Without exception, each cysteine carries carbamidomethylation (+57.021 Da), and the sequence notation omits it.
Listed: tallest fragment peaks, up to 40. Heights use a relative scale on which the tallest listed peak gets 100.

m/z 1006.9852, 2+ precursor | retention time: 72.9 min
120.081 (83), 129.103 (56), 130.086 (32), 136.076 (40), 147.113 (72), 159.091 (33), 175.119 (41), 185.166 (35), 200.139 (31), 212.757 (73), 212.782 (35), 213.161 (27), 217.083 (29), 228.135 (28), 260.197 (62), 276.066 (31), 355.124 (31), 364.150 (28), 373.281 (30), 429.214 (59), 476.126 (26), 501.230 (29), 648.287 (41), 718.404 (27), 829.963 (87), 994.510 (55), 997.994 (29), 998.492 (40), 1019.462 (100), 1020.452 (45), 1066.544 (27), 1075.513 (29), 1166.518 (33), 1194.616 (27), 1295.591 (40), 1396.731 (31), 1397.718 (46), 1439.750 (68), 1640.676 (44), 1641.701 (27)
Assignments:
y1	147.113
y2	260.197
y3	373.281
y6	718.404
y8	994.510
y10	1194.616
y12	1396.731
b9	1019.462
b10	1166.518
b14	1640.676
y1-H2O	129.103
y1-NH3	130.086
precursor-H2O++	997.994
FES internal	364.150
F immonium	120.081
precursor-H2O++ isotope	998.492
ID: M[+15.9949]VCD[-18.0106]ITTSIFESEEILK
Match confidence: 75%
Competing matches: M[+15.9949]VCDIT[-18.0106]TSIFESEEILK, 5%; M[+15.9949]VCDITT[-18.0106]SIFESEEILK, 5%; other, 15%
The site of the modification is ambiguous.
Source protein: UDP glucuronosyltransferase 5 family, polypeptide C3 isoform X4 (ugt5c3, A0AC58HTM5)

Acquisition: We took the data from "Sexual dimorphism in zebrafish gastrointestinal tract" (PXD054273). Species sampled: Danio rerio. The sample: material: gastrointestinal tract. The enzyme used for digestion was trypsin. Mass spectrometer: Q Exactive HF. Fragmentation method: HCD.